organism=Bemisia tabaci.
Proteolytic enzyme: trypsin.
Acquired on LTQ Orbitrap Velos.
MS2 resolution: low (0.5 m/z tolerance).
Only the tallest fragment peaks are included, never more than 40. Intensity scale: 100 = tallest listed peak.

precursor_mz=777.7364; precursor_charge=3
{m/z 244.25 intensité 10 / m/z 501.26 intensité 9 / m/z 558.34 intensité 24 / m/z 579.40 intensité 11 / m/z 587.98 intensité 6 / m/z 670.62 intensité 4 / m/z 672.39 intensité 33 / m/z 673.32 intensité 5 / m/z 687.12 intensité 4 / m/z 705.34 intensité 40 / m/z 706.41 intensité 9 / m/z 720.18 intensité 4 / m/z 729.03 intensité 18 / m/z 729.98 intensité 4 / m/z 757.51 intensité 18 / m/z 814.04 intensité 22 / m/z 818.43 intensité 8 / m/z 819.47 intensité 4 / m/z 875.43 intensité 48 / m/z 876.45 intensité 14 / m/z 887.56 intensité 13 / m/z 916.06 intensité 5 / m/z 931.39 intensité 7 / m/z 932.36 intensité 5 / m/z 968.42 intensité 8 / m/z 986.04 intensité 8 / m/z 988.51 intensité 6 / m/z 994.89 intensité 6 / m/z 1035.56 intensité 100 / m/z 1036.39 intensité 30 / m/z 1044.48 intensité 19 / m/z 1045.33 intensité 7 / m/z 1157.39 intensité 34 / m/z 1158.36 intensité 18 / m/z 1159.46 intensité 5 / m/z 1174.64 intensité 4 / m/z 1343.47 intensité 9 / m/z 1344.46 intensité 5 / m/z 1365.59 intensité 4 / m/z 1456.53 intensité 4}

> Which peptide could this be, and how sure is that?
M(ox)GEEELPELIWIGLFGGTVPK
Probability correct: 0.99

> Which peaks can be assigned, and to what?
244.25 [y2], 501.26 [y5], 558.34 [y6], 579.40 [b10^2], 587.98 [y11^2], 672.39 [b11^2], 705.34 [y7], 706.41 [y7 13C], 729.03 [b12^2], 757.51 [b13^2], 814.04 [y15^2 or b14^2], 818.43 [y8], 819.47 [y8 13C], 875.43 [y9], 876.45 [y9 13C], 887.56 [b15^2], 916.06 [b16^2], 931.39 [b8], 932.36 [b8 13C], 986.04 [b18-H2O^2], 988.51 [y10], 994.89 [b18^2], 1035.56 [b19-H2O^2], 1044.48 [b9 or b19^2], 1157.39 [b10], 1158.36 [b10 13C], 1174.64 [y11], 1343.47 [b11], 1344.46 [b11 13C], 1456.53 [b12]

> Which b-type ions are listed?
b8, b10, b11, b12, b13, b15, b16 and b18.